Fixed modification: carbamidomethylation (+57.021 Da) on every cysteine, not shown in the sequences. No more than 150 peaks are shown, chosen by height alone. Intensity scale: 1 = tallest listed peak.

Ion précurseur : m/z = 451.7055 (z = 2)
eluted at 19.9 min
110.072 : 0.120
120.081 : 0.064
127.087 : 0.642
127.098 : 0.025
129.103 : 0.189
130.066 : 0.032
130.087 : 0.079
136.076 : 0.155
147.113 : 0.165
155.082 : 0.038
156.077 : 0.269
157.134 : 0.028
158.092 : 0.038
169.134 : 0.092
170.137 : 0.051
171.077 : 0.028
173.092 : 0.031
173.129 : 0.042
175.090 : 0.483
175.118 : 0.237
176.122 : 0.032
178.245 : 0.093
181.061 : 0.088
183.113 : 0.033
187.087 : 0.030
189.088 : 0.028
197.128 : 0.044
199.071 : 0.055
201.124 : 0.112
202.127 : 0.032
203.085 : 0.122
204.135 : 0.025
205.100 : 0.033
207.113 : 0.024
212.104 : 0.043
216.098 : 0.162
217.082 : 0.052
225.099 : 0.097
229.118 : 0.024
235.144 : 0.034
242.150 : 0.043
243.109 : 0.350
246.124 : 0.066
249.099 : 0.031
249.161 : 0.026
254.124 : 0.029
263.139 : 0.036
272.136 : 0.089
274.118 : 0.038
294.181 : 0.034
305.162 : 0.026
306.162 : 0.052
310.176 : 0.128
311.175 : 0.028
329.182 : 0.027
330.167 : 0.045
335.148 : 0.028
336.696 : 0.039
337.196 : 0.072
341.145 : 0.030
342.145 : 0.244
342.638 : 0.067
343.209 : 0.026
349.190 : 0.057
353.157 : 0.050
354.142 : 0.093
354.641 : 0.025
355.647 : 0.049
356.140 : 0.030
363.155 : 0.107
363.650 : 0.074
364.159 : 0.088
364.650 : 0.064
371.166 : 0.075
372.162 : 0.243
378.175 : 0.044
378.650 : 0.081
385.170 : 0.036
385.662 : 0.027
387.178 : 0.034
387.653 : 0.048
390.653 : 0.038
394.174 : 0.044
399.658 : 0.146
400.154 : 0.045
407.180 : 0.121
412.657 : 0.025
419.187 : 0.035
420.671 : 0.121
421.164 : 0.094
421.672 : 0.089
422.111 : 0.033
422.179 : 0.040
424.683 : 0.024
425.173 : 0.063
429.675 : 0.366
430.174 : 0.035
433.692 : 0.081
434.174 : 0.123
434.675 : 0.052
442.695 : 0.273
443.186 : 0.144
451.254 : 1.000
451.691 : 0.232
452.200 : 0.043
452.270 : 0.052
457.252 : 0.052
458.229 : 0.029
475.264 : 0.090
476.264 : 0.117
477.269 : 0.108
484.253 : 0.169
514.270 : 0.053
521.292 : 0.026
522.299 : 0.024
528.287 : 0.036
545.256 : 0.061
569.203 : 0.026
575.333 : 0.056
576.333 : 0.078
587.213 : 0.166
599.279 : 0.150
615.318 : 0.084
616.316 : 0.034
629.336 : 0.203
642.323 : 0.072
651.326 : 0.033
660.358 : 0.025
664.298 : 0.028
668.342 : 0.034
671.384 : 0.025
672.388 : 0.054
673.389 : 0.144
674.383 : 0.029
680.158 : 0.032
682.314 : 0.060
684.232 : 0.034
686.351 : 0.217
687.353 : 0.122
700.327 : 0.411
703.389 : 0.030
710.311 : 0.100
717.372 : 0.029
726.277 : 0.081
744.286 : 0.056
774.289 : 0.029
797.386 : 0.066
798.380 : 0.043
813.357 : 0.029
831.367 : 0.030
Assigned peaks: 156.077 [y1 +H] | 243.109 [y2 +S] | 371.166 [y3 +Q] | 484.253 [y4 +L] | 599.279 [y5 +D] | 700.327 [y6 +T] | 831.367 [y7 +M] | 203.085 [b2 +AM] | 225.099 [y2-H2O] | 353.157 [y3-H2O] | 354.142 [y3-NH3] | 682.314 [y6-H2O] | 813.357 [y7-H2O] | 407.180 [y7-H2O++] | 175.090 [a2] | 329.182 [internal LQS] | 330.167 [internal TDL] | 110.072 [imm. H]
Assignment: AMTDLQSH
How sure: 99%
Competing matches: none close
Modifications: none; Molecular formula: C36H59N11O14S; Theoretical neutral mass: 901.3964 Da; Cleavages seen: 7 of 7; Neutral mass: 901.396 Da; Termini: one end was not made by the enzyme; Order not shown by the fragments: none

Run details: In terms of species, the sample is from Moorella thermoacetica ATCC 39073. The sample: strain: ATCC 39073. The proteins were cleaved with trypsin. The instrument was Orbitrap Fusion Lumos, and the fragmentation method was HCD.